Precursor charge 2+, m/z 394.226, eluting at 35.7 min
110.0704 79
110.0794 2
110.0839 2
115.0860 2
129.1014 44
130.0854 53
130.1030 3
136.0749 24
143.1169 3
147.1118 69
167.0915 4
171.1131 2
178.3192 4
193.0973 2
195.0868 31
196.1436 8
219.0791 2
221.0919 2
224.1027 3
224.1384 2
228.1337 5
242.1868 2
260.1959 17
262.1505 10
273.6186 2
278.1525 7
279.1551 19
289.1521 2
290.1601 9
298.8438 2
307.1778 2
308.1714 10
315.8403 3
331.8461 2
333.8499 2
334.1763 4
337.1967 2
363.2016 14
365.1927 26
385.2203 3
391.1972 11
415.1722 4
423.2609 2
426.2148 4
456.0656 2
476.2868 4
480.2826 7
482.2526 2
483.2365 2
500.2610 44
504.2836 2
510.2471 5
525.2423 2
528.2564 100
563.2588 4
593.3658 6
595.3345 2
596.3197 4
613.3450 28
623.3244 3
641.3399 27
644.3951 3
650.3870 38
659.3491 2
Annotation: H immonium at 110.07; y1-H2O at 129.10; y1-NH3 at 130.09; y1-H2O 13C at 130.10; Y immonium at 136.07; int GL-CO at 143.12; y1 at 147.11; a2 at 167.09; int GL at 171.11; int GY-CO at 193.10; b2 at 195.09; int GY at 221.09; int GLG at 228.13; y2-H2O at 242.19; y2 at 260.20; b3-H2O at 290.16; b3 at 308.17; int LGY at 334.18; a4 at 337.20; b4 at 365.19; precursor-H2O++ at 385.22; int GLGY at 391.20; y3 at 423.26; y4 at 480.28; a5 at 500.26; b5-H2O at 510.25; b5 at 528.26; y5 at 593.37; a6 at 613.35; b6-H2O at 623.32; b6 at 641.34; y6 at 650.39
Top candidate: HGLGYIK (almost certain)
Molecular formula: C37H58N10O9 | Share of listed intensity explained: 84% | Backbone bonds with an ion: 6 of 6 | Termini: one end was not made by the enzyme | Residues the ladder does not order: none

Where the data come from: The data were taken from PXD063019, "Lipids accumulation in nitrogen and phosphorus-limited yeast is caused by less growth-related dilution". Species in the dataset: Yarrowia lipolytica and Rhodotorula toruloides. Recorded for this sample: strain: IFO0880; material: cells; method: label-free data-dependent acquisition, Orbitrap Fusion Lumos. Proteolysis: trypsin. Frag. method: HCD.